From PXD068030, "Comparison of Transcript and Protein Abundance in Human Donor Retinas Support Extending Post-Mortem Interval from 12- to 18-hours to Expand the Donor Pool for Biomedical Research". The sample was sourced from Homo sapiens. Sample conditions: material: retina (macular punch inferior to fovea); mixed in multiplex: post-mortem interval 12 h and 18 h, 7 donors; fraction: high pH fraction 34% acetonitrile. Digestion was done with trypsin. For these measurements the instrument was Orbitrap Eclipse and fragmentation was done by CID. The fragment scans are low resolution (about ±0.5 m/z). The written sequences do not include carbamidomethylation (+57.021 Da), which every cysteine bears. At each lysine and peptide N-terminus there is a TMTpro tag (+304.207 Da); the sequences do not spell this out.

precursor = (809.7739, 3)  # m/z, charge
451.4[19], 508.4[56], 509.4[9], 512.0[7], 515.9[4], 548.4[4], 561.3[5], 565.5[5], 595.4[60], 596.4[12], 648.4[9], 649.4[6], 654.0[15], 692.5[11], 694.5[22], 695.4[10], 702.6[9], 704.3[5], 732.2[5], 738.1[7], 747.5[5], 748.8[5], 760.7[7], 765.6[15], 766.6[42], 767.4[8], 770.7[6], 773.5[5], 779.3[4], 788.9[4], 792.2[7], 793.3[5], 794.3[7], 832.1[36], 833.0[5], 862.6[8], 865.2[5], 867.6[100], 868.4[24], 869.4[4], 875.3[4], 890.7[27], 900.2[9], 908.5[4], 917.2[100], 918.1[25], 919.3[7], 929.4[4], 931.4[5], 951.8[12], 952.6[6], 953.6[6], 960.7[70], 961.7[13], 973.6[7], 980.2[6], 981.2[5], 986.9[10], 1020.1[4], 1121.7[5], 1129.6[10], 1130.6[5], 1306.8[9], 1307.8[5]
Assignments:
m/z 867.6: b14++
m/z 917.2: b15++
m/z 960.7: b16++
m/z 595.4: y3
m/z 508.4: y2
m/z 766.6: b12++
m/z 832.1: b13++
m/z 694.5: y4
m/z 451.4: y1
m/z 765.6: y5
m/z 596.4: y3 isotope
m/z 951.8: b16-H2O++
m/z 695.4: y4 isotope
m/z 1129.6: b8
m/z 702.6: b10++
m/z 509.4: y2 isotope
m/z 1130.6: b8 isotope
What it could be:
1. LGPVDMLVNCAGMAVSGK: 0.90
Formula: C92[13C]14H181N23[15N]4O30S3
Calculated monoisotopic mass: 2426.2981 Da
Mass error: +0.7 ppm
Explained intensity: 63%
Bonds covered: 8 of 17
Protein match: 3-ketodihydrosphingosine reductase (KDSR, Q06136)
Residues whose order the peaks leave open: L1-V8, N9-C10, A11-G12